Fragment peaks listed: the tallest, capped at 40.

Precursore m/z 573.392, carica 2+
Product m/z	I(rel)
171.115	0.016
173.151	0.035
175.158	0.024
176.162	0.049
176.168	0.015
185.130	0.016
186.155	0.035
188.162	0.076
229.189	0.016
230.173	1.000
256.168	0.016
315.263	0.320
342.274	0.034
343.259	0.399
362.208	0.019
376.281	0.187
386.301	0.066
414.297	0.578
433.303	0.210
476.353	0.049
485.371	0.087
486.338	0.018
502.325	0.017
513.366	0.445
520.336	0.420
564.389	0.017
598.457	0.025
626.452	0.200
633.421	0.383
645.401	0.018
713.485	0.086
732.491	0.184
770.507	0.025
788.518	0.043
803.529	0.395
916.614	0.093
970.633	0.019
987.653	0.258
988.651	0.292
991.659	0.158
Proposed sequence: (+229.16)-IAVLSGK(+229.16) - near certain, 99%
Modifications: a TMT 6/10/11-plex tag on the N-terminus and a TMT 6/10/11-plex tag on K7
Chemical formula: C47[13C]8H98N10[15N]2O13
Monoisotopic mass: 1144.7585 Da
Matched intensity: 80%
Species: Desulfitobacterium hafniense
Interpreted peaks:
171.115,int(AV)
230.173,whole tag
315.263,a1
343.259,b1
376.281,y1
386.301,a2
414.297,b2
433.303,y2
485.371,a3
502.325,y3-H2O
513.366,b3
520.336,y3
564.389,precursor-H2O 2+
598.457,a4
626.452,b4
633.421,y4
713.485,b5
732.491,y5
770.507,b6
803.529,y6

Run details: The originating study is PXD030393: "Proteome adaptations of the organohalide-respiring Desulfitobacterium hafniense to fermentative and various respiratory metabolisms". Sample origin: Desulfitobacterium hafniense DCB-2. Recorded for this sample: strain: DCB-2; material: cells; extract: OFF-Gel peptide fraction; fraction: 12. Enzyme: trypsin. The measurements used Orbitrap Fusion Lumos as the mass spectrometer and HCD for fragmentation.